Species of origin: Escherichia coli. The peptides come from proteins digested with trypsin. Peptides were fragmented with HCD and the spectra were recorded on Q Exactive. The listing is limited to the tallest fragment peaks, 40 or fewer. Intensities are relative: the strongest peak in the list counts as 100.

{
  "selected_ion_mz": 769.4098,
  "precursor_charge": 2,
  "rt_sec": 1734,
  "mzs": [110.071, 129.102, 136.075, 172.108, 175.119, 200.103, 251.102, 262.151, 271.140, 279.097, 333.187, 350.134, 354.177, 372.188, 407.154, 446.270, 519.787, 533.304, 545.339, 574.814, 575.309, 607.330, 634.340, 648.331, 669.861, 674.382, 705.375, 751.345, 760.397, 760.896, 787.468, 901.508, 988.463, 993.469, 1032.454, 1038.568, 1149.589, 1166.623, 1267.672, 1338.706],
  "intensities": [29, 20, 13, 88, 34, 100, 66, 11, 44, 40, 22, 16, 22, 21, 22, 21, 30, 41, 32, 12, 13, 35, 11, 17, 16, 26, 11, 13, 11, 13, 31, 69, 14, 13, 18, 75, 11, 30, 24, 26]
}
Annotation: y1 175.119, y2 262.151, y3 333.187, y4 446.270, y5 545.339, y6 674.382, y7 787.468, y8 901.508, y9 1038.568, y9^2+ 519.787, y10 1166.623, y11 1267.672, y11^2+ 634.340, y12 1338.706, y12^2+ 669.861, y13^2+ 705.375, b2 200.103, b3 271.140, b4 372.188, b7 751.345, b9 993.469, y10-NH3 1149.589, y10-H2O^2+ 574.814, y10-NH3^2+ 575.309, b4-H2O 354.177, a2 172.108, parent-H2O^2+ 760.397, parent-NH3^2+ 760.896, immonium H 110.071
Top hit: [Carbamidomethyl]-AAATQHNLEVLASR
Confidence: highly likely
Modifications: carbamidomethylation on the N-terminus
Theoretical neutral mass: 1536.8009 Da
Mass error: +2.7 ppm
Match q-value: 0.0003
Measured neutral mass: 1536.805 Da
Order taken from the database: none